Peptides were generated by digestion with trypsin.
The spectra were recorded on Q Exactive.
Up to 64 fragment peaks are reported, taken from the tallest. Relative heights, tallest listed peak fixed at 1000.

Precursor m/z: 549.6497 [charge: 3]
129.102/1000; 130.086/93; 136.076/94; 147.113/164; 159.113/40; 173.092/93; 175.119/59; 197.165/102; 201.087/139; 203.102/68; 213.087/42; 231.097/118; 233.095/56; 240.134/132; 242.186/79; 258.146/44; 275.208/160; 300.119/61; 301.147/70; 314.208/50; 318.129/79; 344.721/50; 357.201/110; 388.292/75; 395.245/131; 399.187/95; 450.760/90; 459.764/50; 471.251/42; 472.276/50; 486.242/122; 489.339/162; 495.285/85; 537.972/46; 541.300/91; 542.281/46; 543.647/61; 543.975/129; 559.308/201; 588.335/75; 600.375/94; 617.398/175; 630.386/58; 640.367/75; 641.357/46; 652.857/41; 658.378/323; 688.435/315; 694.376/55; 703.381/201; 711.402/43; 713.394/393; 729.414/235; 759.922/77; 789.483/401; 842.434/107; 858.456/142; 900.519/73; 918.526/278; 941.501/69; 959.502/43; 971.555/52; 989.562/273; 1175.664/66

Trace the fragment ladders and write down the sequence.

The 3+ precursor ion, m/z 549.6497, has neutral mass 1645.927 Da.

Stepping through the y ions from the C-terminus, beginning from water plus a proton (19.018):
y1 147.113: +128.095 = K
y2 275.208: +128.095 = K
y3 388.292: +113.084 = L/I
y4 489.339: +101.047 = T
y5 617.398: +128.059 = Q
y6 688.435: +71.037 = A
y7 789.483: +101.048 = T
y8 918.526: +129.043 = E
y9 989.562: +71.036 = A
y11 1175.664: +186.102 = a mass that would fit S + V
From the last y ion to the whole peptide (MH+): 471.27 = residues not identified by this step

Reading from the N-terminal end, the b series starts at a proton (1.007):
b2 242.186: +241.179 = a mass that would fit K + L/I
b4 472.276: +230.090 = a mass that would fit E + T, or M + V
b5 559.308: +87.032 = S
b6 658.378: +99.070 = V
b7 729.414: +71.036 = A
b8 858.456: +129.042 = E
b9 959.502: +101.046 = T

Together the steps give (241.179 Da)(230.090 Da)SVAETAQTLKK, with each open stretch written as its mass. Mass does not tell L from I, so L stands for either.

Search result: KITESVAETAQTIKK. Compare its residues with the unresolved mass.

241.179: KI, 241.179 by calculation
230.090: TE, 230.090 by calculation
Peptide mass: 1645.925 Da (calculated).

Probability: 0.99
Annotation: 147.113 y(1) +K | 275.208 y(2) +K | 388.292 y(3) +I | 489.339 y(4) +T | 617.398 y(5) +Q | 688.435 y(6) +A | 344.721 y(6) 2+ | 789.483 y(7) +T | 395.245 y(7) 2+ | 918.526 y(8) +E | 459.764 y(8) 2+ | 989.562 y(9) +A | 495.285 y(9) 2+ | 1175.664 y(11) +SV | 588.335 y(11) 2+ | 652.857 y(12) 2+ +E | 703.381 y(13) 2+ +T | 759.922 y(14) 2+ +I | 242.186 b(2) +KI | 472.276 b(4) +TE | 559.308 b(5) +S | 658.378 b(6) +V | 729.414 b(7) +A | 858.456 b(8) +E | 959.502 b(9) +T | 129.102 y(1)-H2O | 130.086 y(1)-NH3 | 600.375 y(5)-NH3 | 900.519 y(8)-H2O | 450.760 y(8)-H2O 2+ | 971.555 y(9)-H2O | 694.376 y(13)-H2O 2+ | 541.300 b(5)-H2O | 542.281 b(5)-NH3 | 640.367 b(6)-H2O | 711.402 b(7)-H2O | 941.501 b(9)-H2O | 471.251 b(9)-H2O 2+ | 630.386 a(6) | 543.647 precursor-H2O 3+ | 543.975 precursor-NH3 3+ | 173.092 internal TA | 201.087 internal AE | 203.102 internal TE-CO | 213.087 internal TE-H2O | 231.097 internal TE | 240.134 internal SVA-H2O | 258.146 internal SVA | 300.119 internal TES-H2O | 318.129 internal TES